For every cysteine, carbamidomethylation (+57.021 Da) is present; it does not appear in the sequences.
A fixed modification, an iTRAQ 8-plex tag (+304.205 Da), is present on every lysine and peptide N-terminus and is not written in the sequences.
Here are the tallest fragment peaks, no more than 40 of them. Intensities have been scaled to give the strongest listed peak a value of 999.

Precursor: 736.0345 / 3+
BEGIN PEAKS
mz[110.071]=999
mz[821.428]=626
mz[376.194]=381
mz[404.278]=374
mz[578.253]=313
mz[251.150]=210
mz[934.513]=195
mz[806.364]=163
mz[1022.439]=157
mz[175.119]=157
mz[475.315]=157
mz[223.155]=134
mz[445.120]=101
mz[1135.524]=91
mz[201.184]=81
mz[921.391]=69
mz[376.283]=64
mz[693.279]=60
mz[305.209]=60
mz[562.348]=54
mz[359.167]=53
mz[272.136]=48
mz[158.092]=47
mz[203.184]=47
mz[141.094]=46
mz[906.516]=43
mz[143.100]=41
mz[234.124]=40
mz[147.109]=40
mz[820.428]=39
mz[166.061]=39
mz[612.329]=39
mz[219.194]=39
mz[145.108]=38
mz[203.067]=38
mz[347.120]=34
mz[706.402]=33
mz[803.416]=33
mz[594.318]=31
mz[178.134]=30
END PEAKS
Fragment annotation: 110.071 = imm. H, 158.092 = y1-NH3, 175.119 = y1, 203.067 = internal-SD, 223.155 = internal-LH-CO, 251.150 = internal-LH, 272.136 = y2-NH3, 305.209 = cleaved tag, 347.120 = internal-SGSD, 359.167 = y3-NH3, 376.194 = y3, 376.283 = a1, 404.278 = b1, 475.315 = b2, 562.348 = b3, 578.253 = y5, 693.279 = y6, 706.402 = b5, 803.416 = b6-H2O, 806.364 = y7, 821.428 = b6, 906.516 = a7, 921.391 = y8, 934.513 = b7, 1022.439 = y9, 1135.524 = y10
Plausible peptides:
  VASGSDLHLTDIDSDSNR, probability 99%
Chemical formula: C83[13C]7H148N27[15N]O36; Theoretical neutral mass: 2205.0816 Da; Bonds covered: 14 of 17; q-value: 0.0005; Source protein: Unconventional myosin-XVIIIa (Myo18a, D3ZFD0); Residues: 70-87; Measured neutral mass: 2205.082 Da

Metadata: The biological material was derived from Rattus rattus. Sample conditions: material: INS-1E insulinoma cells; strain: INS-1E. The protein sample was treated with trypsin for digestion. Instrument: LTQ Orbitrap Velos, HCD.